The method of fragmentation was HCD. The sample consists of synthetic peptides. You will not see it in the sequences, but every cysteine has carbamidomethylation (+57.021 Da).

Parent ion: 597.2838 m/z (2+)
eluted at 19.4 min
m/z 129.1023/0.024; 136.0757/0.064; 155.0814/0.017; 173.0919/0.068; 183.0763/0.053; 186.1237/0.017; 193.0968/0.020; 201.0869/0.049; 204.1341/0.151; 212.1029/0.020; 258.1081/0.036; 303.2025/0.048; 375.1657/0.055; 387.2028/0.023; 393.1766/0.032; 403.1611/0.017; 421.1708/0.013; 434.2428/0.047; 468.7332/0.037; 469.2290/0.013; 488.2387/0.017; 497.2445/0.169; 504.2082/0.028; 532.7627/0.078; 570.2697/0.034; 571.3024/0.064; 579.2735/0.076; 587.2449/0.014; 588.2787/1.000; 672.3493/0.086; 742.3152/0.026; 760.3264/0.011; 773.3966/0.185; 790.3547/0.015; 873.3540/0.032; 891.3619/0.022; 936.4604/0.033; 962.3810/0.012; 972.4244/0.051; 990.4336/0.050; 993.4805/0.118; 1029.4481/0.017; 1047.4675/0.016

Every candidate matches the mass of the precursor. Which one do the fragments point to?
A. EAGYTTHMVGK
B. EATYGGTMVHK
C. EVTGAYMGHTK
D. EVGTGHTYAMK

Select A (EAGYTTHMVGK). b and y ion matches: 18 for A, 6 for B, 2 for C and 2 for D.

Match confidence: confident, 99%
Fragment assignments: 129.1023: y_1-H2O | 136.0757: Y immonium | 173.0919: a_2 | 183.0763: b_2-H2O | 186.1237: y_2-H2O | 201.0869: b_2 | 204.1341: y_2 | 258.1081: b_3 | 303.2025: y_3 | 387.2028: y_7^2 | 393.1766: a_4 | 403.1611: b_4-H2O | 421.1708: b_4 | 434.2428: y_4 | 468.7332: y_8^2 | 488.2387: y_9-H2O^2 | 497.2445: y_9^2 | 504.2082: b_5-H2O | 532.7627: y_10^2 | 571.3024: y_5 | 588.2787: p-H2O^2 | 672.3493: y_6 | 742.3152: b_7-H2O | 760.3264: b_7 | 773.3966: y_7 | 873.3540: b_8-H2O | 891.3619: b_8 | 936.4604: y_8 | 972.4244: b_9-H2O | 990.4336: b_9 | 993.4805: y_9 | 1029.4481: b_10-H2O